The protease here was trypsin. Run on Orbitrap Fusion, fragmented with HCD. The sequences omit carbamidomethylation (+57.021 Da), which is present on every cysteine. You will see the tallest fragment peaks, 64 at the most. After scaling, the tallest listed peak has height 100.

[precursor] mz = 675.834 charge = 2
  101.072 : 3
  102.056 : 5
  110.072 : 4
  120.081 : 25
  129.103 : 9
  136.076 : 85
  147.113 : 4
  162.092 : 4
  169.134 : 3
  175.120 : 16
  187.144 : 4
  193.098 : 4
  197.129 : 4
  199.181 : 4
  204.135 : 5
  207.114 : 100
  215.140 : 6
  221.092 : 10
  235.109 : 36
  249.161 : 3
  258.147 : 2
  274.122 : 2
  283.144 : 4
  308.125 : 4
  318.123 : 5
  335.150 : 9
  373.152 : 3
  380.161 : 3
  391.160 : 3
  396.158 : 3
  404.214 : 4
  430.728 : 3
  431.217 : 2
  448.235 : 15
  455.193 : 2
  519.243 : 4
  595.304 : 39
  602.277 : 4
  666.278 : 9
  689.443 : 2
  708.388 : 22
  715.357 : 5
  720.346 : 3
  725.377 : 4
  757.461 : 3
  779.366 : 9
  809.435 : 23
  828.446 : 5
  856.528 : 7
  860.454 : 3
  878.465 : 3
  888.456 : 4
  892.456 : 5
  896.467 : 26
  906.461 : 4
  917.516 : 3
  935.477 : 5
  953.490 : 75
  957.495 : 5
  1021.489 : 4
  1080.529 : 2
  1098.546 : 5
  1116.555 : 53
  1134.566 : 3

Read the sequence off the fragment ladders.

Precursor neutral mass is 1349.653 Da (m/z 675.834, charge state 2+).

y series (read from the C-terminus; start 19.018, water plus a proton):
y1 175.120: +156.102 = R
y2 335.150: +160.030 = C(+57.02)
y3 448.235: +113.085 = L/I
y4 595.304: +147.069 = F
y5 708.388: +113.084 = L/I
y6 809.435: +101.047 = T
y7 896.467: +87.032 = S
y8 953.490: +57.023 = G
y9 1116.555: +163.065 = Y
Subtracting the last y ion from MH+: 234.11 = a gap that could be A + Y, or F + S, or H + P

Starting from a proton (1.007), the b series reads from the N-terminus:
b2 235.109: +234.102 = a gap that could be A + Y, or F + S, or H + P
b4 455.193: +220.084 = a gap that could be G + Y

Partial sequence: {234.102}YGSTLFLCR. Any L could be I.

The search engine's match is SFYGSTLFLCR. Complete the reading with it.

The gap of 234.102 is SF, calculated 234.100.
Calculated mass 1349.644 Da; observed 1349.653 Da.

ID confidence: very strong, 99%
Annotation: 120.081 imm(F); 136.076 imm(Y); 175.120 y1; 187.144 internal TL-CO; 193.098 internal YG-CO; 197.129 internal TL-H2O; 207.114 a2; 215.140 internal TL; 221.092 internal YG; 235.109 b2; 274.122 internal LC; 308.125 internal YGS; 318.123 y2-NH3; 335.150 y2; 380.161 b3-H2O; 448.235 y3; 455.193 b4; 595.304 y4; 708.388 y5; 809.435 y6; 878.465 y7-H2O; 896.467 y7; 935.477 y8-H2O; 953.490 y8; 1098.546 y9-H2O; 1116.555 y9